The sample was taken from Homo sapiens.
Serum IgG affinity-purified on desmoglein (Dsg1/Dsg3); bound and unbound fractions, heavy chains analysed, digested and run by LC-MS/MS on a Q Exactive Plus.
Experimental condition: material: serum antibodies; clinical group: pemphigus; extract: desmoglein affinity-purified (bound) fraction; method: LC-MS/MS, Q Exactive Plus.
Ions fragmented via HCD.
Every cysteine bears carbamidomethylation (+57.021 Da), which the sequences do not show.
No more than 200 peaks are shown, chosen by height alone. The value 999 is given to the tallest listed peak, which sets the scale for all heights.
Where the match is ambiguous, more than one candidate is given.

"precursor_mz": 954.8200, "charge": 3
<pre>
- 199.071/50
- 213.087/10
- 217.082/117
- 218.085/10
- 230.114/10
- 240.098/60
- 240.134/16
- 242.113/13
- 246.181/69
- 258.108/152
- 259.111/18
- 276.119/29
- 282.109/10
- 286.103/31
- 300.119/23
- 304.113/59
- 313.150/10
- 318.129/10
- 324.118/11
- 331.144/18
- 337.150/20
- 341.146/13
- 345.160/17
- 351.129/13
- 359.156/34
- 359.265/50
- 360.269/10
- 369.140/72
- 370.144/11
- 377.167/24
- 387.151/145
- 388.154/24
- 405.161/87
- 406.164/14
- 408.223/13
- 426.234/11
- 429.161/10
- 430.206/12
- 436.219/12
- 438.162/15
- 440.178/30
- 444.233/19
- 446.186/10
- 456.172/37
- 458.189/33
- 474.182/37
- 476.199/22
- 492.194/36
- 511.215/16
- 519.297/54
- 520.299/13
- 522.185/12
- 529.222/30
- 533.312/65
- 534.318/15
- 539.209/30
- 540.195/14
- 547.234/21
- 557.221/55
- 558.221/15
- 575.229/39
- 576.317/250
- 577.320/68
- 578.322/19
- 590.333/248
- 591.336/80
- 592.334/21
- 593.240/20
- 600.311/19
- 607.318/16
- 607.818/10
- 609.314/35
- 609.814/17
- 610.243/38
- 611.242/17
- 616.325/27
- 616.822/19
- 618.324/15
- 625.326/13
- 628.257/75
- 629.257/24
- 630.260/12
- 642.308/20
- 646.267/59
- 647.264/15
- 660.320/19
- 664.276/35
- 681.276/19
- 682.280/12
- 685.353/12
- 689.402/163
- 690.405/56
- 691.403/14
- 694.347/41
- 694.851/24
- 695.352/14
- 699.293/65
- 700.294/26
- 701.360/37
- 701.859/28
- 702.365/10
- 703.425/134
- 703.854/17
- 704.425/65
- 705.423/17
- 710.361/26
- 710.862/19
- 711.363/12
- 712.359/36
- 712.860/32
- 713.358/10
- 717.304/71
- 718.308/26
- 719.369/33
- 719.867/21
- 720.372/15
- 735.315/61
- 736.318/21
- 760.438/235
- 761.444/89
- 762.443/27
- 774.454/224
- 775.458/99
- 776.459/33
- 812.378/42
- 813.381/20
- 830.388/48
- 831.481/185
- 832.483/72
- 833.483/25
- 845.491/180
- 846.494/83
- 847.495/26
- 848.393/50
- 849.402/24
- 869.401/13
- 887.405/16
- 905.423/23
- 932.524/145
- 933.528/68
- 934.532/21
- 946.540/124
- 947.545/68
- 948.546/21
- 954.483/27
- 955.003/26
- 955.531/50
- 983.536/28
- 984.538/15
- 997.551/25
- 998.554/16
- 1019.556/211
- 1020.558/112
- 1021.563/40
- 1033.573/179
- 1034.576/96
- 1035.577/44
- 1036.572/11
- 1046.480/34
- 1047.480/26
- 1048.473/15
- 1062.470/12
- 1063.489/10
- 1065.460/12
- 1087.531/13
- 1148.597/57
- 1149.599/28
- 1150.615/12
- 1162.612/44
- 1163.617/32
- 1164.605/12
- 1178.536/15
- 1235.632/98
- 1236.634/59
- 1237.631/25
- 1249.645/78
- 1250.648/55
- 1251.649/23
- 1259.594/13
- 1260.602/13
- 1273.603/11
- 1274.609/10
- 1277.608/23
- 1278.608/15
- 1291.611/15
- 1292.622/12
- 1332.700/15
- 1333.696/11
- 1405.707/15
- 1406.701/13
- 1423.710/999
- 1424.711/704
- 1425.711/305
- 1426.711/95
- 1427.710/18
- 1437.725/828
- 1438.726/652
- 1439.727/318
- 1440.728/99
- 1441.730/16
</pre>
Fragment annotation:
int(GPS) 242.113
y2 246.181
int(STS-H2O) 258.108
int(STS-H2O) iso1 259.111
int(STS) 276.119
int(SES-H2O) 286.103
int(TSE-H2O) 300.119
int(SES) 304.113
int(TSE) 318.129
int(LGC) 331.144
y3 359.265
y3 iso1 360.269
int(STSE) 405.161
int(STSE) iso1 406.164
b8-NH3++ 426.234
y4 519.297
y4 iso1 520.299
y5 576.317
y5 iso1 577.320
y5 iso2 578.322
y12-H2O++ 609.314
y12-H2O++ iso1 609.814
y12++ 618.324
y6 689.402
y6 iso1 690.405
y6 iso2 691.403
y14++ 712.359
y14++ iso1 712.860
y14++ iso2 713.358
y7 760.438
y7 iso1 761.444
y7 iso2 762.443
y8 831.481
y8 iso1 832.483
y8 iso2 833.483
y17-NH3++ 905.423
y9 932.524
y9 iso1 933.528
y9 iso2 934.532
y10 1019.556
y10 iso1 1020.558
y10 iso2 1021.563
b21++ 1087.531
y11 1148.597
y11 iso1 1149.599
y12 1235.632
y12 iso1 1236.634
y12 iso2 1237.631
y14-H2O 1405.707
y14-H2O iso1 1406.701
y14 1423.710
y14 iso1 1424.711
y14 iso2 1425.711
y14 iso3 1426.711
Likeliest peptide: (ac)-KGPSVFPLAPCSRSTSESTAALGCLVK (0.90)
Formula: C123H204N34O40S2 | Error: -1.2 ppm | Order taken from the database: K1-R13, S14-T15, V26-K27